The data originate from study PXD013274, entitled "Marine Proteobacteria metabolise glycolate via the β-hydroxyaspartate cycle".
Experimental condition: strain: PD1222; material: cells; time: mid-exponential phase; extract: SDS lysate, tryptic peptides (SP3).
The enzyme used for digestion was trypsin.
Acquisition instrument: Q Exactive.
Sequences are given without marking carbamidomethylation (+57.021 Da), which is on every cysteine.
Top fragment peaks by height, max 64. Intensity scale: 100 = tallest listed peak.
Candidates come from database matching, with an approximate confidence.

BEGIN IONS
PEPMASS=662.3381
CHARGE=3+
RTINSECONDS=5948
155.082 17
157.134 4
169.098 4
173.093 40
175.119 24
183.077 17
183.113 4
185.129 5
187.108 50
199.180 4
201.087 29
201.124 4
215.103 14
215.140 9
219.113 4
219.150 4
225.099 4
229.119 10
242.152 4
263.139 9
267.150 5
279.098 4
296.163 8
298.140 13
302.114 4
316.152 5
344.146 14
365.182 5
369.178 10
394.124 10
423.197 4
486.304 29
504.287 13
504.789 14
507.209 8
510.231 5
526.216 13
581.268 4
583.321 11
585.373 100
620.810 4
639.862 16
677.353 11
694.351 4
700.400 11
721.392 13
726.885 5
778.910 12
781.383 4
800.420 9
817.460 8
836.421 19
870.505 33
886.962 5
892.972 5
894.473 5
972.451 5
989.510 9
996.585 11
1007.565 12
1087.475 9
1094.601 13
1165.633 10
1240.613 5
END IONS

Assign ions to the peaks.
{"157.134": "internal AL-CO", "173.093": "a2", "175.119": "y1", "183.077": "b2-H2O", "183.113": "internal SL-H2O", "185.129": "internal AL", "201.087": "b2", "201.124": "internal SL", "225.099": "internal SH", "229.119": "internal LD", "279.098": "internal DY", "296.163": "b3-H2O", "344.146": "internal LDD", "394.124": "internal DDY", "423.197": "internal HGLD", "504.287": "y9 2+", "504.789": "y9 2+ M+1", "507.209": "internal LDDY", "526.216": "b5-H2O", "583.321": "y11 2+", "585.373": "y5", "639.862": "y12 2+", "700.400": "y6", "721.392": "y13 2+", "778.910": "y14 2+", "836.421": "y15 2+", "870.505": "y8", "892.972": "y16 2+", "1007.565": "y9", "1094.601": "y10", "1165.633": "y11"}

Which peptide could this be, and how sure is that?
* EALDDYLASHGLDPSLLR: high, 99%

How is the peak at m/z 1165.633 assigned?
Assignment for m/z 1165.633: y11, i.e. the last 11 residues (ASHGLDPSLLR), charge 1+.